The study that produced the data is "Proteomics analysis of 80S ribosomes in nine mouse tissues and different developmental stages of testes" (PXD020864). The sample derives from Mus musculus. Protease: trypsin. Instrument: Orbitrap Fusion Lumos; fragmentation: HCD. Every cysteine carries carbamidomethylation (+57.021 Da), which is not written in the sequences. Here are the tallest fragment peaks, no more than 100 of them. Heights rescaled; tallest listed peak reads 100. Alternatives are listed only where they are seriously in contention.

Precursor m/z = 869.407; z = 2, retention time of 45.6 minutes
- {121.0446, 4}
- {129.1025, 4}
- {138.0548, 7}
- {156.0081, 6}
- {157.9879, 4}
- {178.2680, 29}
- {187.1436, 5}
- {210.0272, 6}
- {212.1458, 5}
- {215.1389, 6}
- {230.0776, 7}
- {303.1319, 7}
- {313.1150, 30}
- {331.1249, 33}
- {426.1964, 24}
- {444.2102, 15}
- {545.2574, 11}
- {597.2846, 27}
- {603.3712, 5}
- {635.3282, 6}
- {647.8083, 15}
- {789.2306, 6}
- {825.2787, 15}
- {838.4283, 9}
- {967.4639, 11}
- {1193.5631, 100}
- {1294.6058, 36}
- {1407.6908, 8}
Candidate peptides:
1. (carb)-ADTLTPEECQQFKK (0.40)
Precursor neutral mass: 1736.799 Da
Fragment assignments: 129.1025 is y1-H2O, 187.1436 is int TL-CO, 215.1389 is int TL, 230.0776 is b2, 303.1319 is a3, 313.1150 is b3-H2O, 331.1249 is b3, 426.1964 is b4-H2O, 444.2102 is b4, 545.2574 is b5, 597.2846 is y9(2+), 647.8083 is y10(2+), 838.4283 is y6, 967.4639 is y7, 1193.5631 is y9, 1294.6058 is y10, 1407.6908 is y11